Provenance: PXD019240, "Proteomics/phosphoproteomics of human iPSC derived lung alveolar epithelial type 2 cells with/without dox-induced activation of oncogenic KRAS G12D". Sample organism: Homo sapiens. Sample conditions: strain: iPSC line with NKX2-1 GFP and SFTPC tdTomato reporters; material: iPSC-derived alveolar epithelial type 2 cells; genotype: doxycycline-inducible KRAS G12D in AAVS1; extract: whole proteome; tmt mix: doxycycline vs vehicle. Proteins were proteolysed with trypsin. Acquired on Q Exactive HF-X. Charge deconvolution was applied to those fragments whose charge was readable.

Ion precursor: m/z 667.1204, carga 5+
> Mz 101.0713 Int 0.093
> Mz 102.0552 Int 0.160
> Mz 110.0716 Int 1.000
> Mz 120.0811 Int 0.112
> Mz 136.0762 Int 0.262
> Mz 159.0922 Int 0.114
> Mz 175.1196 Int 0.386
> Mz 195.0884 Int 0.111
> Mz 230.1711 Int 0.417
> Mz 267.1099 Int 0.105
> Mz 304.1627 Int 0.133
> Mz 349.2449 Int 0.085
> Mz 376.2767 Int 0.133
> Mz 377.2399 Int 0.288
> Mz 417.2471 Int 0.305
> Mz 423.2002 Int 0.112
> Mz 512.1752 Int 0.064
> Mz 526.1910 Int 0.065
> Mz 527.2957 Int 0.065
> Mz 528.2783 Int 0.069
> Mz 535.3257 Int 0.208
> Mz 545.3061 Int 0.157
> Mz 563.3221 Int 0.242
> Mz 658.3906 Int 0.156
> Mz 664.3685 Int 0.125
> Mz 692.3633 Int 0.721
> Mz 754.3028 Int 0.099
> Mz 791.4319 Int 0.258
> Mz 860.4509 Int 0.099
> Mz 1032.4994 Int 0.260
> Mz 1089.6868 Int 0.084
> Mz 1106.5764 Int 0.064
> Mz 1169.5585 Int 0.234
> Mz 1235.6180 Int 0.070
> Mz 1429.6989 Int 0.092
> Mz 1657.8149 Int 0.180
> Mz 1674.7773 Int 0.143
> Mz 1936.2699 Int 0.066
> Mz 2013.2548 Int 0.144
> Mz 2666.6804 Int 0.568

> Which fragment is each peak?
101.0713 = imm. Q, 102.0552 = imm. E, 110.0716 = imm. H, 120.0811 = imm. F, 136.0762 = imm. Y, 159.0922 = imm. W, 175.1196 = y1, 195.0884 = int. HG, 230.1711 = intact tag, 267.1099 = int. EH, 304.1627 = y2, 349.2449 = a1, 377.2399 = b1, 417.2471 = y3, 423.2002 = int. HGID, 527.2957 = y4-H2O, 528.2783 = y4-NH3, 535.3257 = a2, 545.3061 = y4, 563.3221 = b2, 658.3906 = y5, 664.3685 = a3, 692.3633 = b3, 791.4319 = b4, 860.4509 = y7, 1032.4994 = y9, 1106.5764 = b7, 1169.5585 = y10, 1235.6180 = b8, 1429.6989 = b10, 1657.8149 = b12, 1674.7773 = y15

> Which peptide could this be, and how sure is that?
[TMT6plex]-FWEVISDEHGIDPTGSYHGDSDLQLER [firm, 99%]